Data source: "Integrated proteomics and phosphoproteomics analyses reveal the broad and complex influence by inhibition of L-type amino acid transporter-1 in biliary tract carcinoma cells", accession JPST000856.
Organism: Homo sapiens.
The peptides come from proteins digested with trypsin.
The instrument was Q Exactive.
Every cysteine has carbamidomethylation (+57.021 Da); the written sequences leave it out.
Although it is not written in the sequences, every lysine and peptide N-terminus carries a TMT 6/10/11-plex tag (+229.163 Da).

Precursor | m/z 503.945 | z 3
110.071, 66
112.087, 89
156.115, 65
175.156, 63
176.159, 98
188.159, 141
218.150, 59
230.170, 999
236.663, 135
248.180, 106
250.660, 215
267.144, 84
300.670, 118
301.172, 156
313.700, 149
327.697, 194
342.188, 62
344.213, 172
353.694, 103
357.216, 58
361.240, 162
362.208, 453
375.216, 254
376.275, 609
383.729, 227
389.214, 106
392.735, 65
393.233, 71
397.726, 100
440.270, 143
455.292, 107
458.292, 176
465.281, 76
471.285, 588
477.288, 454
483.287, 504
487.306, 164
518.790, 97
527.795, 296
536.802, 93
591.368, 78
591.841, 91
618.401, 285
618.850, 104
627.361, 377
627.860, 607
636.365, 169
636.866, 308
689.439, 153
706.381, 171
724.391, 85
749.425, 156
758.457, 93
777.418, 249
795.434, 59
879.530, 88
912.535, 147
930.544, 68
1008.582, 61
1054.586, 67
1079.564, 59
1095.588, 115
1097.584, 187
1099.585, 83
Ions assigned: imm. R-NH3 at 112.09, cleaved tag at 230.17, b2^2+ at 250.66, b4^2+ at 327.70, b1 at 344.21, b5-H3PO4^2+ at 362.21, y1 at 376.28, b6-H3PO4^2+ at 397.73, prec-H3PO4^3+ at 471.29, b2-NH3 at 483.29, y2-H2O at 487.31, b8-H3PO4^2+ at 518.79, y3 at 618.40, y4 at 689.44, y5-H3PO4 at 758.46, y7-H3PO4 at 912.54
ID: NRPGS(ph)ALEK (99%)
Mods: phosphorylation on S5 | Calculated monoisotopic mass: 1508.8118 Da | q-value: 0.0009 | Neutral mass: 1508.813 Da | Order not fixed by the main ion series: P3-G4, L7-E8